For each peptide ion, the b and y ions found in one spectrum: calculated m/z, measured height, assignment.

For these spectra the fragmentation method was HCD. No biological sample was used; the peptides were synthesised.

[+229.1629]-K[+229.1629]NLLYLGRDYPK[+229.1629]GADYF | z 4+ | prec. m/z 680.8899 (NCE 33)
166.0863	38	y1
294.2177	42	b1^2
329.1496	17	y2
351.2392	46	b2^2
407.7812	100	b3^2
464.3232	79	b4^2
472.9745	10	b8^3
511.3169	96	b9^3
513.7765	7	y7^2
545.8549	53	b5^2
565.6713	12	b10^3
587.4281	8	b1
602.3969	38	b6^2
630.9077	16	b7^2
766.4717	16	b9^2
798.1367	34	b15^3
815.9250	9	y12^2
897.4567	39	y13^2
953.9987	31	y14^2
1010.5407	10	y15^2
1026.5458	23	y7
1067.5621	10	y16^2
1189.6091	18	y8

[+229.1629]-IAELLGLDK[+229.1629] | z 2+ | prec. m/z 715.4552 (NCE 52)
343.2543	85	b1
376.2757	60	y1
414.2914	65	b2
491.3027	10	y2
543.3340	100	b3
544.3317	18	y8^2
604.3867	3	y3
656.4180	20	b4
661.4082	9	y4
769.5021	5	b5
774.4922	4	y5
826.5236	3	b6
887.5764	1	y6

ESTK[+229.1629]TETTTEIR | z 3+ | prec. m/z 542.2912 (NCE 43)
175.1190	64	y1
217.0819	8	b2
288.2030	97	y2
318.1296	2	b3
417.2456	14	y3
518.2933	36	y4
619.3409	50	y5
654.3721	11	y9^2
675.3875	10	b4
704.8959	9	y10^2
720.3887	100	y6
776.4351	5	b5
849.4312	21	y7
950.4789	20	y8

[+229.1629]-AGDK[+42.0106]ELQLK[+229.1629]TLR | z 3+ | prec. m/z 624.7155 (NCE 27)
175.1190	47	y1
288.2030	5	y2
301.2073	11	b1
322.1843	3	b4^2
386.7056	13	b5^2
389.2507	6	y3
430.3000	4	y5^2
443.2476	7	b6^2
473.2557	71	b3
494.3293	3	y6^2
507.2769	4	b7^2
550.8713	91	y7^2
563.8189	4	b8^2
643.3613	8	b4
700.4454	100	y9^2
742.4479	16	b9^2
772.4039	36	b5
786.4695	14	y11^2
792.9717	12	b10^2
849.5137	29	b11^2
1013.5465	4	b7

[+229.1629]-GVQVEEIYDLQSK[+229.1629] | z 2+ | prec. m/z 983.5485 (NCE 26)
287.1917	2	b1
376.2757	3	y1
386.2601	5	b2
463.3078	5	y2
514.3187	5	b3
591.3663	3	y3
613.3871	5	b4
704.4504	11	y4
742.4297	4	b5
819.4774	3	y5
871.4723	5	b6
982.5406	4	y6
984.5563	100	b7
1095.6248	2	y7
1147.6196	2	b8
1224.6674	2	y8
1262.6466	6	b9
1353.7100	2	y9
1375.7307	1	b10
1452.7783	1	y10
1503.7892	1	b11
1580.8369	1	y11

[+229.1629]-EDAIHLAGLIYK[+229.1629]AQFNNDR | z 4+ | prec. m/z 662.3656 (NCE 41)
175.1190	23	y1
290.1459	4	y2
359.2128	3	b1
398.2136	48	b5^2
404.1888	2	y3
454.7556	7	b6^2
474.2397	35	b2
490.2741	4	b7^2
518.7849	9	b8^2
545.2769	73	b3
575.3269	1	b9^2
611.3305	4	y8^2
658.3609	100	b4
665.3002	4	y5
692.8622	10	y9^2
749.4042	9	y10^2
793.3588	2	y6
795.4199	8	b5
805.9462	3	y11^2
834.4570	12	y12^2
864.3959	8	y7
869.9755	20	y13^2
926.5176	5	y14^2
1221.6538	2	y8
1384.7170	2	y9

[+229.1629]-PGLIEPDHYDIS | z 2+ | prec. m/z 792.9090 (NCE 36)
110.0706	69	imm. H
219.1339	3	y2
384.2444	6	b2
497.3285	27	b3
544.8005	57	b8^2
610.4125	29	b4
626.3322	8	b9^2
634.2831	3	y5
683.8456	100	b10^2
739.4551	66	b5
836.5079	2	b6
846.3629	2	y7
951.5349	63	b7
1088.5938	4	b8

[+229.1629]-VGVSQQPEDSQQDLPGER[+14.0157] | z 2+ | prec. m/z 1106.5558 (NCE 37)
189.1346	40	y1
318.1772	2	y2
329.2386	35	b1
375.1987	4	y3
386.2601	43	b2
472.2514	41	y4
485.3285	39	b3
572.3605	26	b4
585.3355	100	y5
700.4191	30	b5
828.4777	46	b6
956.4796	2	y8
1043.5116	28	y9
1054.5730	4	b8
1158.5386	4	y10
1169.6000	10	b9
1256.6320	2	b10
1384.6339	14	y12
1512.7491	1	b12
1627.7761	5	b13
1727.7831	2	y15

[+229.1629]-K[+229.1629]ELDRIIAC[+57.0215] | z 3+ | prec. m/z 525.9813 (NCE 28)
179.0485	100	y1
250.0856	48	y2
294.2177	20	b1^2
358.7390	52	b2^2
415.2810	11	b3^2
472.7945	81	b4^2
550.8450	11	b5^2
607.3871	9	b6^2
632.3549	35	y5
663.9291	24	b7^2
699.4477	44	b8^2
860.4658	16	y7
989.5084	8	y8

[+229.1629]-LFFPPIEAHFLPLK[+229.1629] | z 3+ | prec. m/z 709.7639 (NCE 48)
343.2543	33	b1
376.2757	41	y1
489.3598	11	y2
490.3227	54	b2
586.4125	46	y3
637.3911	100	b3
699.4966	9	y4
734.4438	5	b4
846.5651	2	y5
944.5807	5	b6
1073.6233	6	b7
1144.6604	3	b8